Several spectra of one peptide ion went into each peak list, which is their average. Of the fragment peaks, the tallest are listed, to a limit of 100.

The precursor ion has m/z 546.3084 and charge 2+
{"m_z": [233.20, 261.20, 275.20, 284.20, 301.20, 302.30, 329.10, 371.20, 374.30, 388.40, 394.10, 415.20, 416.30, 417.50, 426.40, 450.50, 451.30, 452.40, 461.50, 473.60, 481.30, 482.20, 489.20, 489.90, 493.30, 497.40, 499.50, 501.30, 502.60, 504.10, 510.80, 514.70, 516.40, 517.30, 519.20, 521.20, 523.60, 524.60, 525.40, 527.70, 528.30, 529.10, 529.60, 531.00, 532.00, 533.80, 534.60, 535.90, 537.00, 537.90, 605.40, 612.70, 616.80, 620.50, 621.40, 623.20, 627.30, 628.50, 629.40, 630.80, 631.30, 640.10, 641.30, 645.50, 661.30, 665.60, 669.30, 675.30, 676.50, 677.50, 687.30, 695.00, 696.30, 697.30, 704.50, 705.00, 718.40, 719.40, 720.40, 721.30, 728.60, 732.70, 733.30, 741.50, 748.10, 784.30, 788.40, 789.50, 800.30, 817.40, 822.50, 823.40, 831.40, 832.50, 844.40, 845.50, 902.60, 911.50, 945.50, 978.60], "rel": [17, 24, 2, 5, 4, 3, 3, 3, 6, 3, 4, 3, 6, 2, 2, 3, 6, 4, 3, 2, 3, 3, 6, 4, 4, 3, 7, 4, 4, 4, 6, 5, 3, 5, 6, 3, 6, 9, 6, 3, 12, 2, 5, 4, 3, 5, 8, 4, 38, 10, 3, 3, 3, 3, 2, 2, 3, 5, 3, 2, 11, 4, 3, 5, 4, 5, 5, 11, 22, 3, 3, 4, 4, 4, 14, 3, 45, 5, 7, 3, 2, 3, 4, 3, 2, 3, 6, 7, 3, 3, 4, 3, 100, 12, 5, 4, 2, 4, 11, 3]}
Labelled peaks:
275.20: y2
517.30: y4
631.30: y5
718.40: y6
831.40: y7
978.60: y8
261.20: b2
374.30: b3
704.50: b6
817.40: b7
945.50: b8
233.20: a2
537.00: parent-H2O++
719.40: y6 M+1
832.50: y7 M+1
Leading candidate: LFISNEIQK
Posterior probability: 0.99
Elemental formula: C50H82N12O15
Theoretical neutral mass: 1090.6023 Da
Share of listed intensity explained: 44%
Backbone bonds with an ion: 8 of 8
Protein's organism: Schizosaccharomyces pombe

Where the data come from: The biological source of the sample is Schizosaccharomyces pombe. Fragmentation was done with CID. Fragment m/z values are accurate only to about 0.5.